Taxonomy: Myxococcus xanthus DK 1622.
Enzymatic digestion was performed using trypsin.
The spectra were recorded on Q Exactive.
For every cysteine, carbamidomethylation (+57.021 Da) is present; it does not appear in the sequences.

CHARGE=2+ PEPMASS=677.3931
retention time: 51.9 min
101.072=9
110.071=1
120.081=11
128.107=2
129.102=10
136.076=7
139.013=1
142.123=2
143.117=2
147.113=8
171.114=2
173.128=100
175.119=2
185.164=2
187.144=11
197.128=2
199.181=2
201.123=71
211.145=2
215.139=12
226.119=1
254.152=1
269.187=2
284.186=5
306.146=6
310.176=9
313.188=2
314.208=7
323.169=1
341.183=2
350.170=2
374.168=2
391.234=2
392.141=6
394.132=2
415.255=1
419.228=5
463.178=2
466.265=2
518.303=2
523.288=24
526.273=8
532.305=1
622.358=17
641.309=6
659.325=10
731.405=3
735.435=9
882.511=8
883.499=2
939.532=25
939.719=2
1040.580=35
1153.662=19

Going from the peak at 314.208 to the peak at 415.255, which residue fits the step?
A gap of 101.047 fits threonine (T), residue mass 101.048.

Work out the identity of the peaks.
173.128 a2
201.123 b2
1040.580 y10
939.532 y9
523.288 y5
1153.662 y11
622.358 y6
215.139 internal IT
187.144 internal IT-CO
120.081 immonium F
129.102 y1-H2O
310.176 y2
735.435 y7
147.113 y1
882.511 y8
314.208 b3
136.076 immonium Y
306.146 internal TGF
419.228 internal ITGF
197.128 internal IT-H2O
466.265 y4
391.234 y3-H2O
313.188 internal VGGV
415.255 b4

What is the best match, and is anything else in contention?
TVITGFIVGGVYK
Posterior probability: 99%

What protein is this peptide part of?
Oligopeptide transporter, OPT family (MXAN_3356, Q1D720), residues 182 to 194.

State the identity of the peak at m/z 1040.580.
The signal at m/z 1040.580 corresponds to y10, namely the last 10 residues (TGFIVGGVYK), charge 1+.

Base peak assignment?
Identity of m/z 173.128: a2 - the first 2 residues (TV), charge 1+, minus CO.

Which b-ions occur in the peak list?
b2, b3 and b4.